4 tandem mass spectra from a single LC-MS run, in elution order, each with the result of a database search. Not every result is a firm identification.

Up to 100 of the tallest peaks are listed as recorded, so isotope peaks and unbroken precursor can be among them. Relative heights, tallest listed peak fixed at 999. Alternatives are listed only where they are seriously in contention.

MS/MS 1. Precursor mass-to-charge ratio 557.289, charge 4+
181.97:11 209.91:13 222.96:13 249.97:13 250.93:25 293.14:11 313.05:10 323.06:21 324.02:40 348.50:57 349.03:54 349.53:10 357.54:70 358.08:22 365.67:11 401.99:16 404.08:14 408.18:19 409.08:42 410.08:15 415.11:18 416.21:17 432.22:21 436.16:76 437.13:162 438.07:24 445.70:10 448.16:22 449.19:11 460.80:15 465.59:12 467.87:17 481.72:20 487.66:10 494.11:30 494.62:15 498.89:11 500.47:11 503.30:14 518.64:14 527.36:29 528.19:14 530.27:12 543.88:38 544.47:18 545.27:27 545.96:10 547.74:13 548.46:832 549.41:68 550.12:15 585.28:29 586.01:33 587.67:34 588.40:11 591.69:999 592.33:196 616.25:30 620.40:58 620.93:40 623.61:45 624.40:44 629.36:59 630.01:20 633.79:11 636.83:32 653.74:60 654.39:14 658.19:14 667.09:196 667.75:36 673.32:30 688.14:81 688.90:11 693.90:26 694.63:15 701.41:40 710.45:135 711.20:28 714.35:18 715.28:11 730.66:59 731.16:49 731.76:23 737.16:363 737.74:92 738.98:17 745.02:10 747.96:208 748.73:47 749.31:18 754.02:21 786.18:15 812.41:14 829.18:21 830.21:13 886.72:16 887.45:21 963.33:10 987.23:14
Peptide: not identified
Neutral mass: 2225.127 Da

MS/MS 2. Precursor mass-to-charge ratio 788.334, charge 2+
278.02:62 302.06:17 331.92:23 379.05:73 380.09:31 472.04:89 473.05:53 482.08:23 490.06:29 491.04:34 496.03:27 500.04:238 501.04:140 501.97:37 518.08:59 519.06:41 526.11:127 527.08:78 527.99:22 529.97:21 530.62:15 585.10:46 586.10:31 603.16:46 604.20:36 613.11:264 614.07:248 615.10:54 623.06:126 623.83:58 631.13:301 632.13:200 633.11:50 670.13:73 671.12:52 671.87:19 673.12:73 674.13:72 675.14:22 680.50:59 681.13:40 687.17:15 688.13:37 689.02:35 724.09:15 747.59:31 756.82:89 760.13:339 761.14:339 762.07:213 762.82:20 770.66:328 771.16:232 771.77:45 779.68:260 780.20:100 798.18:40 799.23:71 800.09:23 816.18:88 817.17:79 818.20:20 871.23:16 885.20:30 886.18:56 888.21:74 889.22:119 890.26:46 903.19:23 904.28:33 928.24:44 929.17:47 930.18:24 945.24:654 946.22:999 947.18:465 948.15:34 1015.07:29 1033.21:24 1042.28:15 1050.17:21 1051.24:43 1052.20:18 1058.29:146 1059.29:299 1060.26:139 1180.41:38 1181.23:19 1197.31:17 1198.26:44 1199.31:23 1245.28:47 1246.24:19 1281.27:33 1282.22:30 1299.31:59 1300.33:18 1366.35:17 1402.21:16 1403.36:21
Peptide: ESDWLGQSM[+15.9949]FTCR
Est. probability: 0.99
Source protein: Immunoglobulin heavy constant mu (IGHM, P01871)
Protein positions: 186-198
Organism: Homo sapiens
Neutral mass: 1574.653 Da
Order not shown by the fragments: E1-D3, C12-R13
Peak annotations: y2 278.02 | b3 331.92 | y3 379.05 | a4 490.06 | b4-H2O 500.04 | b4 518.08 | y4 526.11 | a5 603.16 | b5-H2O 613.11 | y10^2 623.06 | b5 631.13 | b6-H2O 670.13 | y5 673.12 | b6 688.13 | y6 760.13 | prec-NH3^2 780.20 | b7-H2O 798.18 | b7-NH3 799.23 | b7-NH3+i 800.09 | b7 816.18 | b8-H2O 885.20 | b8-NH3 886.18 | y7 888.21 | b8 903.19 | y8-NH3 928.24 | y8 945.24 | b9-NH3 1033.21 | y9 1058.29 | b10-NH3 1180.41 | b10-NH3+i 1181.23 | b10 1197.31 | b11-NH3 1281.27 | b11-NH3+i 1282.22

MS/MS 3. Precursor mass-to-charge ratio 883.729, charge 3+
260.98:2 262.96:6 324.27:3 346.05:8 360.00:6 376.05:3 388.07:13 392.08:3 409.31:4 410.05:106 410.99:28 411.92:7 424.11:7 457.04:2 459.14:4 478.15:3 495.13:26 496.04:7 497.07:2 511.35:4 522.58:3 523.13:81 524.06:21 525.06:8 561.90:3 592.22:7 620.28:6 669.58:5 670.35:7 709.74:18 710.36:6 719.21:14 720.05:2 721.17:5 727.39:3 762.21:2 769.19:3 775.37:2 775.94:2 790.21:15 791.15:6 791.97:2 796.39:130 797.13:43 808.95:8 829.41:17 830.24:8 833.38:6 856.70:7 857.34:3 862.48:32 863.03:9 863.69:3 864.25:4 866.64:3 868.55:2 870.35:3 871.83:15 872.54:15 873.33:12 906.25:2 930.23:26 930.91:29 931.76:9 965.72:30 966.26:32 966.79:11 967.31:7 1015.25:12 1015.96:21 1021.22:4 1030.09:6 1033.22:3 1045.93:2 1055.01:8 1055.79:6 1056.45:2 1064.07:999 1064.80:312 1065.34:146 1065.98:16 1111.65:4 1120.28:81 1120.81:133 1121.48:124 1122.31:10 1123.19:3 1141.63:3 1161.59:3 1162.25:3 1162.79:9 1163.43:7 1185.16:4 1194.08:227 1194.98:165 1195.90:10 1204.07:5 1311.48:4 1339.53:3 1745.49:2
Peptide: YVM[+15.9949]LPVADQYDCITHYEGSTCPK
Est. probability: 0.90
Source protein: Haptoglobin-related protein (HPR, P00739)
Protein positions: 240-262
Organism: Homo sapiens
Neutral mass: 2648.165 Da
Order not shown by the fragments: Y1-V2, P5-V6, D8-K23
Peak annotations: b3 410.05 | b3+i 410.99 | a4 495.13 | b4 523.13 | b4+i 524.06 | y21^3 796.39 | y16^2 930.23 | y17^2 966.26 | y19^2 1064.07 | y20^2 1120.81 | y21^2 1194.08

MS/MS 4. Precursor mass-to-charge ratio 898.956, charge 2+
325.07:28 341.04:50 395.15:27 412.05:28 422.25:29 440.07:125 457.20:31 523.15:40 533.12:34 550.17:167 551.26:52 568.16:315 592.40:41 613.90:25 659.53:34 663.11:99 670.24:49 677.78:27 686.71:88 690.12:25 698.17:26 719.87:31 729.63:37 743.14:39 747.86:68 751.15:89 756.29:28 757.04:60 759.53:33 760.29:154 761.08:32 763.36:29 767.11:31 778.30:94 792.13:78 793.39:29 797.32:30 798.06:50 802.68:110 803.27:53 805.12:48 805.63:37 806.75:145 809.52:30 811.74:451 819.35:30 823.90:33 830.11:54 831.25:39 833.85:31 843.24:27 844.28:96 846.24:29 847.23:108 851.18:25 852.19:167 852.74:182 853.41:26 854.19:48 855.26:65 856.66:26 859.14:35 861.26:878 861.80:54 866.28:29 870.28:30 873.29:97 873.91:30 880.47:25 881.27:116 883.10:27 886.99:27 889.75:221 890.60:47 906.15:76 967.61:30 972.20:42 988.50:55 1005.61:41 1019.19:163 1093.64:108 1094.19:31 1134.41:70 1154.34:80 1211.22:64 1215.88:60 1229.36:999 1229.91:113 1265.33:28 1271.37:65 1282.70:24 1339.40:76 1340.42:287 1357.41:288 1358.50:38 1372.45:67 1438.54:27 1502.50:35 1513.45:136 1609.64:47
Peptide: no reliable match
Neutral mass: 1795.897 Da

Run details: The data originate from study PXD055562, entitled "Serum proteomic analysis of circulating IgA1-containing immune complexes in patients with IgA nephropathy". The material is from Homo sapiens. The digesting enzyme was trypsin. MS used: LTQ Orbitrap Velos. MS2 resolution: low (0.5 m/z tolerance).